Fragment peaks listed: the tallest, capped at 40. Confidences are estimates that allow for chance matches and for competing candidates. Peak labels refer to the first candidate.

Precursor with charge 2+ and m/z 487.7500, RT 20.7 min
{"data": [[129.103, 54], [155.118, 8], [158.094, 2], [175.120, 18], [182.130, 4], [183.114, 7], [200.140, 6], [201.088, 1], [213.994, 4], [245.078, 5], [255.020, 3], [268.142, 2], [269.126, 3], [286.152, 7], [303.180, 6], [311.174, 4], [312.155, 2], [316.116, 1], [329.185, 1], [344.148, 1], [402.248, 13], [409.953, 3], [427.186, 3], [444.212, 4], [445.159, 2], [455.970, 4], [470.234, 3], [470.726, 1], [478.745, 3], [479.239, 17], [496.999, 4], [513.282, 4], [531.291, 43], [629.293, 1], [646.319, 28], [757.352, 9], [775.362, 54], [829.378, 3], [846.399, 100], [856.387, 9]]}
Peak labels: 175.120 y1, 303.180 y2, 402.248 y3, 531.291 y4, 646.319 y5, 775.362 y6, 846.399 y7, 200.140 b2, 329.185 b3, 444.212 b4, 158.094 y1-NH3, 286.152 y2-NH3, 513.282 y4-H2O, 629.293 y5-NH3, 757.352 y6-H2O, 829.378 y7-NH3, 182.130 b2-H2O, 183.114 b2-NH3, 311.174 b3-H2O, 312.155 b3-NH3, 427.186 b4-NH3, 478.745 prec-H2O 2+, 479.239 prec-NH3 2+, 201.088 internal-AQ[Deamidated], 245.078 internal-Q[Deamidated]D, 316.116 internal-AQ[Deamidated]D, 344.148 internal-DEV, 445.159 internal-AQ[Deamidated]DE
Proposed peptides:
1. KAQ[Deamidated]DEVQR | confident, 99%
Modifications: deamidation on Q3; Theoretical neutral mass: 973.4829 Da; Protein: Coiled-coil domain-containing protein 150 (CCDC150, Q8NCX0); Protein's organism: Homo sapiens; Residues the ladder does not order: none

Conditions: The sample originates from Homo sapiens. Method used for fragmentation: HCD.